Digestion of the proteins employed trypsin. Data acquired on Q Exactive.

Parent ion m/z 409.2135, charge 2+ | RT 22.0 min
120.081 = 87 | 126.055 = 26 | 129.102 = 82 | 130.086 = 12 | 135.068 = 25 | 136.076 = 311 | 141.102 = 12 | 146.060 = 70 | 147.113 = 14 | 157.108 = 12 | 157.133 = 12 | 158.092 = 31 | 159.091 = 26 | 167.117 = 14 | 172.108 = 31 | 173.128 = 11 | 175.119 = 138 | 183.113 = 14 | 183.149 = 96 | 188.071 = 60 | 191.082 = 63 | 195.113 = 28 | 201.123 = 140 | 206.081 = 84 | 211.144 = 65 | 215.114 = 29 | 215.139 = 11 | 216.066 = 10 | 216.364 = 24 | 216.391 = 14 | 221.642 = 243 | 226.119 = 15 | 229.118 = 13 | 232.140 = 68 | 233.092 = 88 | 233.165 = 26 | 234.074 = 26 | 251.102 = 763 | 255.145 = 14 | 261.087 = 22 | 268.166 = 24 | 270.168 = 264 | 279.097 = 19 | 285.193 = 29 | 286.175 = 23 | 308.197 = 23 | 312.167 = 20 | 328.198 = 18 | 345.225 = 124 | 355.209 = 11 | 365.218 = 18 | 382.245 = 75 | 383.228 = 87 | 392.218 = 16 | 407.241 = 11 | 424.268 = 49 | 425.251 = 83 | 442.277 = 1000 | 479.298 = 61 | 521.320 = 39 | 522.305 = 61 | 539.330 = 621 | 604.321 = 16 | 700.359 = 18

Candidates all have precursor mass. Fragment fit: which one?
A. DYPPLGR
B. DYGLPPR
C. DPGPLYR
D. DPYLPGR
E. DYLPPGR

Option A.

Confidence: 99%
Annotation:
175.12 → y1 +R
232.14 → y2 +G
345.23 → y3 +L
442.28 → y4 +P
221.64 → y4^2
539.33 → y5 +P
270.17 → y5^2
279.10 → b2 +DY
157.11 → y1-H2O
158.09 → y1-NH3
215.11 → y2-NH3
328.20 → y3-NH3
424.27 → y4-H2O
425.25 → y4-NH3
522.31 → y5-NH3
261.09 → b2-H2O
251.10 → a2
167.12 → internal PP-CO
183.15 → internal PL-CO
195.11 → internal PP
211.14 → internal PL
268.17 → internal PLG
308.20 → internal PPL
365.22 → internal PPLG
136.08 → Imm-Y